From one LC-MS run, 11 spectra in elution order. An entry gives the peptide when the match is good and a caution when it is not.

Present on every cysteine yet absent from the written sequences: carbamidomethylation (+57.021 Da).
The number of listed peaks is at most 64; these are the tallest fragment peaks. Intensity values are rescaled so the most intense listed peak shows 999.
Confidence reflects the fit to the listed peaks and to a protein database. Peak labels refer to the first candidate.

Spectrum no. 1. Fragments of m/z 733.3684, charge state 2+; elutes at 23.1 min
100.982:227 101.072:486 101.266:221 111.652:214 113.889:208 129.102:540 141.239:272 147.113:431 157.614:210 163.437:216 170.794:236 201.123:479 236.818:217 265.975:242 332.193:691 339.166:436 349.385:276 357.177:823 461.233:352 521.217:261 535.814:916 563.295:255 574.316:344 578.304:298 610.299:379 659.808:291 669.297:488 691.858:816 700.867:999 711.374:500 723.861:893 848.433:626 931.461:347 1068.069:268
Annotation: 101.072 (immonium Q), 129.102 (y_1-H2O), 147.113 (y_1), 201.123 (a_2), 332.193 (y_3), 339.166 (b_3-H2O), 357.177 (b_3), 461.233 (y_4), 574.316 (y_5), 610.299 (y_10-NH3²⁺), 659.808 (b_11²⁺), 700.867 (precursor-CH4SO²⁺), 711.374 (y_6), 723.861 (precursor-H2O²⁺), 848.433 (y_7)
Proposed sequence: EVQIM(+15.99)HHLEGQK via the M+1 peak [near certain]

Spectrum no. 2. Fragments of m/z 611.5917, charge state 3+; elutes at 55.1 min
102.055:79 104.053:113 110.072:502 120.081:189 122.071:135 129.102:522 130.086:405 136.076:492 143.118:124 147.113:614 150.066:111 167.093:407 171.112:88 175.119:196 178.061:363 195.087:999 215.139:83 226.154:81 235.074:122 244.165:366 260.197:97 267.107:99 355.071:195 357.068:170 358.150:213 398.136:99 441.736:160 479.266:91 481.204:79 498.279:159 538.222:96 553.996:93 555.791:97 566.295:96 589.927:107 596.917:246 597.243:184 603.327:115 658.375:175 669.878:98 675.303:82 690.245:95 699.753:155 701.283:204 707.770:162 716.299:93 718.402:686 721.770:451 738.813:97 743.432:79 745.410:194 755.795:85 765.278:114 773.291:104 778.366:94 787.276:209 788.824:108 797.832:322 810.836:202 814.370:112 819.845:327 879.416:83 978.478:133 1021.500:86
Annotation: 102.055 (immonium E), 104.053 (immonium M), 110.072 (immonium H), 129.102 (y_1-H2O), 130.086 (y_1-NH3), 136.076 (immonium Y), 147.113 (y_1), 167.093 (a_2), 195.087 (b_2), 260.197 (y_2), 358.150 (b_3), 721.770 (b_13²⁺), 810.836 (y_14-H2O²⁺), 819.845 (y_14²⁺)
Proposed sequence: GHYLNATAGTCEEMLK with a calcium ion in place of two protons (+37.947 Da) (unlocalised) [toss-up]

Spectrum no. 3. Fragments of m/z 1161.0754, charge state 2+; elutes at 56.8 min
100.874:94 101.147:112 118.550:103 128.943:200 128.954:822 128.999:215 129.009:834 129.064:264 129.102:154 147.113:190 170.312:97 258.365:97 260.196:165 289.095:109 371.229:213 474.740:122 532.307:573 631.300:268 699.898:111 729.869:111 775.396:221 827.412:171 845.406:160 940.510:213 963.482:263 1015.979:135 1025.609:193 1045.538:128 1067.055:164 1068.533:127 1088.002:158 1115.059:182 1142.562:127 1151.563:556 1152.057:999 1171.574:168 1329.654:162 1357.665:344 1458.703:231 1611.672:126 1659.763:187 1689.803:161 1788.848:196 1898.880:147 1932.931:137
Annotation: 129.102 (y_1-H2O), 147.113 (y_1), 260.196 (y_2), 289.095 (b_3), 371.229 (y_3-NH3), 532.307 (y_5), 631.300 (b_6), 729.869 (b_14²⁺), 775.396 (y_7), 827.412 (b_8), 845.406 (y_8-NH3), 940.510 (b_9), 963.482 (y_9), 1151.563 (precursor-H2O²⁺), 1152.057 (precursor-NH3²⁺), 1171.574 (b_11), 1357.665 (b_13), 1458.703 (b_14), 1659.763 (b_16), 1788.848 (b_17)
Proposed sequence: ACGVSRPVIACSVTSNEGSQLK via the M+1 peak [near certain]

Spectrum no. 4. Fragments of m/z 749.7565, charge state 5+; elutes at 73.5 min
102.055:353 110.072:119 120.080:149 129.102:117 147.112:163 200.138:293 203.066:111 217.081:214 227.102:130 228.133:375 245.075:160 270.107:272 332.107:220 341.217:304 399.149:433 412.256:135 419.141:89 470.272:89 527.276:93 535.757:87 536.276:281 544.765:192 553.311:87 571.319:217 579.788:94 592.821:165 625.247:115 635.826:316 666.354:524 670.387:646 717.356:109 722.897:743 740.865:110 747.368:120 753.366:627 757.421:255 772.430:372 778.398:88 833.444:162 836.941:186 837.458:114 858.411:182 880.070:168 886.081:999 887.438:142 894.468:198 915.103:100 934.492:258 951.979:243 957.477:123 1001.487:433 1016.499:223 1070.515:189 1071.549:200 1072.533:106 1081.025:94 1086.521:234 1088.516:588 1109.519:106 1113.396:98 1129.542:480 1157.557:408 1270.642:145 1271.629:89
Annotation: 102.055 (immonium E), 110.072 (immonium H), 120.080 (immonium F), 129.102 (y_1-H2O), 147.112 (y_1), 203.066 (internal DS), 217.081 (internal SE), 227.102 (internal EP), 245.075 (internal ED), 270.107 (internal PGD), 332.107 (internal SED), 399.149 (internal PGDE), 419.141 (internal SEDS), 470.272 (b_4), 527.276 (y_10-H2O²⁺), 535.757 (b_10-H2O²⁺), 536.276 (y_10²⁺), 544.765 (b_10²⁺), 553.311 (b_5-H2O), 571.319 (b_5), 592.821 (y_11²⁺), 625.247 (internal PGDEPE), 666.354 (y_12²⁺), 670.387 (b_6), 722.897 (y_13²⁺), 753.366 (y_20³⁺), 757.421 (b_7), 772.430 (y_14²⁺), 833.444 (y_8), 886.081 (y_24³⁺), 894.468 (y_16²⁺), 934.492 (y_9), 951.979 (y_17²⁺), 1001.487 (b_9), 1016.499 (y_18²⁺), 1070.515 (b_10-H2O), 1071.549 (y_10), 1081.025 (y_19²⁺), 1088.516 (b_10), 1129.542 (y_20²⁺)
Proposed sequence: ARLETVSEDSPGDEPEEDDEVLFLHTSGTTSRPK via the M+1 peak [near certain]

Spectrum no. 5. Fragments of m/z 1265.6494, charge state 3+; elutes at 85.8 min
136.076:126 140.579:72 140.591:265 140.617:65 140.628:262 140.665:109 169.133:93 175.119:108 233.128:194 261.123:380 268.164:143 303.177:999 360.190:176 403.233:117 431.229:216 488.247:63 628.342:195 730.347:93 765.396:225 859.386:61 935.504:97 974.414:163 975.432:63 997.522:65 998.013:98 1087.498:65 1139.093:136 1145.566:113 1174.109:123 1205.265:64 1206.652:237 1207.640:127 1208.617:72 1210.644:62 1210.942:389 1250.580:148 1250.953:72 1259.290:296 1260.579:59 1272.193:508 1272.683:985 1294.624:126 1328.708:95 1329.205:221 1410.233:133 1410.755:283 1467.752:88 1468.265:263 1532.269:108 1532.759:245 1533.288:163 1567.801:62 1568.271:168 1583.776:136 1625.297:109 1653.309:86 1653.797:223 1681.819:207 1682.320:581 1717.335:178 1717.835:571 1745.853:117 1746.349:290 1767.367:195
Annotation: 136.076 (immonium Y), 175.119 (y_1), 233.128 (a_2), 261.123 (b_2), 268.164 (internal PVA), 303.177 (y_2), 360.190 (b_3), 403.233 (a_4), 431.229 (b_4), 488.247 (b_5), 628.342 (y_5), 730.347 (b_8), 765.396 (y_6), 859.386 (b_9), 935.504 (y_8), 974.414 (b_10), 1174.109 (y_22²⁺), 1206.652 (y_11), 1250.580 (b_12), 1259.290 (precursor-NH3³⁺), 1272.193 (y_24²⁺), 1328.708 (y_25²⁺), 1329.205 (y_25²⁺+i), 1410.233 (y_26²⁺), 1467.752 (y_27²⁺), 1468.265 (y_27²⁺+i), 1532.269 (y_28²⁺), 1532.759 (y_28²⁺+i), 1567.801 (y_29²⁺), 1653.309 (y_31²⁺), 1653.797 (y_31²⁺+i), 1681.819 (y_32²⁺), 1682.320 (y_32²⁺+i), 1717.335 (y_33²⁺), 1717.835 (y_33²⁺+i), 1745.853 (b_34²⁺), 1746.349 (b_34²⁺+i)
Proposed sequence: YPVAGGNAEDYLPVATTRPETVLGDTAVAVHPLDQR via the M+2 peak [very likely]

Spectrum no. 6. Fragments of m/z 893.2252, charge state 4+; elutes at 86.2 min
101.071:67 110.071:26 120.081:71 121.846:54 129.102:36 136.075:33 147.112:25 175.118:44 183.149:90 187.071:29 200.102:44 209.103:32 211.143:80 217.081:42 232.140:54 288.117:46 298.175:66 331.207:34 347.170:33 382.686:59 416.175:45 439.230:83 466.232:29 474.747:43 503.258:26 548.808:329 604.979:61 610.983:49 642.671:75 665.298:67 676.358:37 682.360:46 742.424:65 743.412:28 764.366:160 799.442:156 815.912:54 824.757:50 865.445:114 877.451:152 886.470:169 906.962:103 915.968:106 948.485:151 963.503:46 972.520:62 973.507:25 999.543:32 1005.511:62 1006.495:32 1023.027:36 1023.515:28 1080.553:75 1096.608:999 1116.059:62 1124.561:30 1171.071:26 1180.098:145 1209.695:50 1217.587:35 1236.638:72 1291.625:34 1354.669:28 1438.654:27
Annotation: 101.071 (immonium Q), 110.071 (immonium H), 175.118 (y_1), 183.149 (internal IP-CO), 187.071 (internal DA), 200.102 (internal AQ), 209.103 (b_2), 211.143 (internal IP), 217.081 (internal TD), 232.140 (y_2), 288.117 (internal TDA), 298.175 (internal PLS), 331.207 (y_3), 382.686 (b_8²⁺), 416.175 (internal TDAQ), 439.230 (b_9²⁺), 466.232 (b_10-NH3²⁺), 474.747 (b_10²⁺), 503.258 (b_11²⁺), 548.808 (y_11²⁺), 610.983 (b_19³⁺), 665.298 (b_7), 682.360 (b_21³⁺), 742.424 (y_7), 764.366 (b_8), 799.442 (y_8), 815.912 (b_17²⁺), 824.757 (b_25³⁺), 865.445 (b_18²⁺), 877.451 (b_9), 886.470 (y_9), 906.962 (b_19-H2O²⁺), 915.968 (b_19²⁺), 948.485 (b_10), 963.503 (b_20-H2O²⁺), 972.520 (b_20²⁺), 999.543 (y_10), 1005.511 (b_11), 1023.027 (b_21²⁺), 1080.553 (b_22²⁺), 1096.608 (y_11), 1116.059 (b_23²⁺), 1180.098 (b_24²⁺), 1209.695 (y_12), 1217.587 (b_13), 1236.638 (b_25²⁺)
Proposed sequence: HAGDLGNVIAGPDGKVEVTITDAQIPLSGPQSVVGR via the M+2 peak [near certain]

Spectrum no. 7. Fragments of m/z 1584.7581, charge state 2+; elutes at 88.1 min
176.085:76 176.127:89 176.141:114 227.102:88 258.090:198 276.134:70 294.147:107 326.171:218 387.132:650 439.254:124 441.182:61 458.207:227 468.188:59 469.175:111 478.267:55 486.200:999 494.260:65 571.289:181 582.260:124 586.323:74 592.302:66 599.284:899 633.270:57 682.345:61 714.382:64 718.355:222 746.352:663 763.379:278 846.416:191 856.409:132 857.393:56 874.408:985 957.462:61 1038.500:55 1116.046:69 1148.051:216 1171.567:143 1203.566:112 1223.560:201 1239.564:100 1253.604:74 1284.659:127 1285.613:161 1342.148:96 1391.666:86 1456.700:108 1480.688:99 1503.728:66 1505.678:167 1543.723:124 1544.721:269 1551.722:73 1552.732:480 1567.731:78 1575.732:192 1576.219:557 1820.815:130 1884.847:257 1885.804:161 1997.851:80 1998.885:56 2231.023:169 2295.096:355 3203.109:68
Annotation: 227.102 (internal PE), 258.090 (b_2), 276.134 (internal FQ), 326.171 (internal PEV), 387.132 (b_3), 439.254 (internal PEVL), 458.207 (a_4), 468.188 (b_4-H2O), 478.267 (y_4), 486.200 (b_4), 571.289 (a_5), 586.323 (internal PEVLF), 592.302 (y_5), 599.284 (b_5), 714.382 (internal PEVLFQ), 718.355 (a_6), 746.352 (b_6), 846.416 (a_7), 856.409 (y_7), 857.393 (b_7-NH3), 874.408 (b_7), 957.462 (y_8), 1116.046 (y_21-CH4SO²⁺), 1148.051 (y_21²⁺), 1171.567 (b_10), 1203.566 (y_22-NH3²⁺), 1223.560 (y_10), 1253.604 (y_23-CH4SO²⁺), 1284.659 (b_11), 1285.613 (y_23²⁺), 1342.148 (y_24²⁺), 1391.666 (y_25²⁺), 1480.688 (y_13), 1551.722 (y_14), 1575.732 (precursor-H2O²⁺), 1576.219 (precursor-NH3²⁺), 1884.847 (y_17), 2295.096 (y_21)
Proposed sequence: CPEVLFQPSLIGM(+15.99)EASGIHETTYNSIMK [very likely]
Precursor error: +1.2 ppm

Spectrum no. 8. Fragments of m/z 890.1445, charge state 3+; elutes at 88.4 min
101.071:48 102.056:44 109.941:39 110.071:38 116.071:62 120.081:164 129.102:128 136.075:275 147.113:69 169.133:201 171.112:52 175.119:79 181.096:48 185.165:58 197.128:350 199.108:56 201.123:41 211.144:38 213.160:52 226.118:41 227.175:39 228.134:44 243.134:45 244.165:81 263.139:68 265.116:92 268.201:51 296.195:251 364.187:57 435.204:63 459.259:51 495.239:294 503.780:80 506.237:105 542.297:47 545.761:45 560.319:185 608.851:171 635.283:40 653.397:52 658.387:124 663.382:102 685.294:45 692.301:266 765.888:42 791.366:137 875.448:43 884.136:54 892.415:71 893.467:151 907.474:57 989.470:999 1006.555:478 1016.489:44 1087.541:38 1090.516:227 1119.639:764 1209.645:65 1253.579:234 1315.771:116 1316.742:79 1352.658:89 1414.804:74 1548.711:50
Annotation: 101.071 (immonium Q), 102.056 (immonium E), 110.071 (immonium H), 129.102 (y_1-H2O), 136.075 (immonium Y), 147.113 (y_1), 169.133 (internal PV-CO), 171.112 (internal TP-CO), 181.096 (internal TP-H2O), 185.165 (a_2), 197.128 (internal PV), 199.108 (internal TP), 201.123 (internal VT), 211.144 (internal LP), 213.160 (b_2), 227.175 (internal LL), 243.134 (internal EL), 263.139 (internal VY), 265.116 (internal YT), 296.195 (internal PVV), 364.187 (internal VYT), 435.204 (y_3), 459.259 (internal PVVY), 495.239 (y_9²⁺), 503.780 (b_9²⁺), 506.237 (y_4), 545.761 (y_10²⁺), 560.319 (b_10²⁺), 608.851 (b_11²⁺), 635.283 (y_5), 658.387 (b_12²⁺), 663.382 (b_6), 692.301 (y_6), 765.888 (y_14-H2O²⁺), 791.366 (y_7), 875.448 (b_8-H2O), 884.136 (precursor-NH3³⁺), 892.415 (y_8), 893.467 (b_8), 989.470 (y_9), 1006.555 (b_9), 1090.516 (y_10), 1119.639 (b_10), 1253.579 (y_11), 1315.771 (b_12), 1352.658 (y_12)
Proposed sequence: VLVDHVTELLPVVYTPTVGEACQK via the M+1 peak [near certain]

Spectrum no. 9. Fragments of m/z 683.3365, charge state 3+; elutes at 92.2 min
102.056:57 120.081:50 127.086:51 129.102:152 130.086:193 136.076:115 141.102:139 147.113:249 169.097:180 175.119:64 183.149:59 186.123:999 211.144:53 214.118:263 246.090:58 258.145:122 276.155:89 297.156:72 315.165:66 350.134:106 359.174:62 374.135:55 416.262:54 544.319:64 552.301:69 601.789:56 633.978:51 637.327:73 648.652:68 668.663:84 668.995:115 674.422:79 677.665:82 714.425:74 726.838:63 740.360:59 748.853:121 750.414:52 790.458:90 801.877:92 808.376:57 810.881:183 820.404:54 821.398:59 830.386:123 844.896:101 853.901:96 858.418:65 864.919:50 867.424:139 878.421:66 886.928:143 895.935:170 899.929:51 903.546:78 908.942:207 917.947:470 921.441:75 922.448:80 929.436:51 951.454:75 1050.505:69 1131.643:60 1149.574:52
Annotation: 102.056 (immonium E), 120.081 (immonium F), 129.102 (y_1-H2O), 130.086 (y_1-NH3), 136.076 (immonium Y), 147.113 (y_1), 186.123 (a_2), 214.118 (b_2), 258.145 (y_2-H2O), 276.155 (y_2), 297.156 (b_3-H2O), 315.165 (b_3), 552.301 (y_4), 677.665 (precursor-NH3³⁺), 748.853 (b_13²⁺), 801.877 (y_13-H2O²⁺), 810.881 (y_13²⁺), 830.386 (b_14²⁺), 858.418 (y_14-H2O²⁺), 867.424 (y_14²⁺), 878.421 (b_15-NH3²⁺), 886.928 (b_15²⁺), 908.942 (y_15-H2O²⁺), 917.947 (y_15²⁺), 951.454 (b_16²⁺)
Proposed sequence: NVTLGFVDLLRDDYIEK + a calcium ion in place of two protons (+37.947 Da) (site open) [toss-up]

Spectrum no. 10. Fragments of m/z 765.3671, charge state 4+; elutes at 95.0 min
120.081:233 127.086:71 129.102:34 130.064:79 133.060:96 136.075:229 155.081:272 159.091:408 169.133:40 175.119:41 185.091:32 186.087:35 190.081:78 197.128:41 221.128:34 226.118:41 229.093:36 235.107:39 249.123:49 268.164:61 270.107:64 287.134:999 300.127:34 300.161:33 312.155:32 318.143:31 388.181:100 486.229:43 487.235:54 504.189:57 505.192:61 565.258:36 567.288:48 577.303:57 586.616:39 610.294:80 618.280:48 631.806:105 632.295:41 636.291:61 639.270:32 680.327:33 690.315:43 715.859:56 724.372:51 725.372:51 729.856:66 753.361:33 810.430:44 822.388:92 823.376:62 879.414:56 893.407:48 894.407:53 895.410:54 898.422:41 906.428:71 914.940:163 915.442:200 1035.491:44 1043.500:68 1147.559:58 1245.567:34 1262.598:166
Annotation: 120.081 (immonium F), 127.086 (a_2), 133.060 (y_1), 136.075 (immonium Y), 155.081 (b_2), 159.091 (immonium W), 169.133 (internal PV-CO), 186.087 (internal AN), 190.081 (y_2), 197.128 (internal PV), 221.128 (internal TF-CO), 229.093 (internal NN), 235.107 (internal AY), 249.123 (internal TF), 268.164 (b_3), 270.107 (y_3-NH3), 287.134 (y_3), 300.127 (internal ANN), 312.155 (internal DPV), 388.181 (y_4), 567.288 (internal PVANNA), 618.280 (y_6-H2O), 631.806 (b_12²⁺), 636.291 (y_6), 680.327 (b_13²⁺), 729.856 (b_14²⁺), 906.428 (b_18-NH3²⁺), 914.940 (b_18²⁺), 915.442 (b_18²⁺+i), 1043.500 (b_20²⁺), 1147.559 (b_11), 1245.567 (b_12-NH3), 1262.598 (b_12)
Proposed sequence: GPIENLSDHLADPVANNAWAYATTFTPGN via the M+2 peak [near certain]

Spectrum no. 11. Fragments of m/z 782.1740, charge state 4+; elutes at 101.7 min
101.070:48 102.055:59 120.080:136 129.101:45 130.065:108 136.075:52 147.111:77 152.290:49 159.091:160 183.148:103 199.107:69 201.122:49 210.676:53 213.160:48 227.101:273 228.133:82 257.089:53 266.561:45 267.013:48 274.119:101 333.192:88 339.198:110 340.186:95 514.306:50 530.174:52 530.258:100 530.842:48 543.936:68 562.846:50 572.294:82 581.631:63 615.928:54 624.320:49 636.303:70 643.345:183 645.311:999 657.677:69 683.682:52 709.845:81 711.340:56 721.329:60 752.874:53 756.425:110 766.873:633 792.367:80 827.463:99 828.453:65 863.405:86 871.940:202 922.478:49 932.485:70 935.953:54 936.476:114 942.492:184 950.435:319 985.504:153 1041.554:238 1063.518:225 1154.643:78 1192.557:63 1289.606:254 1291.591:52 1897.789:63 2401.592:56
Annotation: 101.070 (immonium Q), 102.055 (immonium E), 339.198 (internal PIQ), 530.258 (y_5), 543.936 (b_14³⁺), 581.631 (b_15³⁺), 624.320 (b_16³⁺), 643.345 (y_6), 709.845 (b_12²⁺), 711.340 (b_6), 756.425 (y_7), 766.873 (b_13²⁺), 827.463 (y_8), 871.940 (b_15²⁺), 932.485 (b_25³⁺), 942.492 (y_9), 985.504 (b_17²⁺), 1041.554 (y_10), 1154.643 (y_11)
Proposed sequence: HAM(+15.99)EIIHLLTDQNPIQVIVDAIINSGPR via the M+2 peak [very likely] / H(+15.99)AMEIIHLLTDQNPIQVIVDAIINSGPR via the M+2 peak [long shot]
The peaks do not settle the modification site.

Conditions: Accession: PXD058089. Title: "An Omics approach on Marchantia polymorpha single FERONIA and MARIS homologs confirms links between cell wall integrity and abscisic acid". Species: Marchantia polymorpha. Sample conditions: run type: fraction series; material: thallus with rhizoids; pooled conditions: Tak-1, Tak-2, Mpfer-1, Mpmri-1; extract: strong cation exchange fractionation; fraction: SCX fraction 8. The proteins were cleaved with trypsin. How were the spectra acquired? On Q Exactive Plus, using HCD.